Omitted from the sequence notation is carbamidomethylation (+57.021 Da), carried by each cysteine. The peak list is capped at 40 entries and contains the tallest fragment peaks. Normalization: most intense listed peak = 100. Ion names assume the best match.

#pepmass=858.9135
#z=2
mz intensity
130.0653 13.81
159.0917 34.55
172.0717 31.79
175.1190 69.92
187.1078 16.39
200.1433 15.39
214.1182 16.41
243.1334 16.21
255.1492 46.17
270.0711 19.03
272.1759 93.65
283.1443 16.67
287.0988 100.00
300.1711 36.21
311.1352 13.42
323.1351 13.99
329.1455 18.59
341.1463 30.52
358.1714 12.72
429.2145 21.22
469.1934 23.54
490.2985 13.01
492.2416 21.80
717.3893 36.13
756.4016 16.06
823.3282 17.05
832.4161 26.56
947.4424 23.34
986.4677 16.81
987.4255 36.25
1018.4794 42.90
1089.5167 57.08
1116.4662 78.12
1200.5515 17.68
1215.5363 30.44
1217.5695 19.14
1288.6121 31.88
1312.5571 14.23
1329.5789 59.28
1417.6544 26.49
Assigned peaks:
a2: 272.1759
y1: 175.1190
y10: 1089.5167
y9: 1018.4794
b2: 300.1711
y6: 717.3893
imm W: 159.0917
y12: 1288.6121
y7: 832.4161
y13: 1417.6544
y8: 947.4424
b3: 429.2145
y11: 1217.5695
internal EAQ: 329.1455
y11-NH3: 1200.5515
internal SV: 187.1078
internal LE: 243.1334
internal EAQ-H2O: 311.1352
Interpretation: WLEAQAADDNSVLER (0.99)
Modified residues: none
Formula: C73H113N21O27
Mass error: +0.6 ppm
Matched intensity: 48%
Cleavages seen: 9 of 14
Protein: Acetyl-CoA carboxylase isoform X1 (LOC118280471, A0A9R0E1S2)
Position in protein: 2331-2345
Order not shown by the fragments: W1-L2, N10-E14

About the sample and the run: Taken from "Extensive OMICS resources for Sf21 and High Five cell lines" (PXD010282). Species listed for the study: Spodoptera frugiperda and Trichoplusia ni. Sample conditions: strain: Sf21; material: cells; extract: tryptic peptides, high pH reversed-phase prefractionated; method: MaxQuant Andromeda peak list, HCD FTMS. The proteins underwent trypsin digestion. Note that fragments of known charge are reported as if singly charged.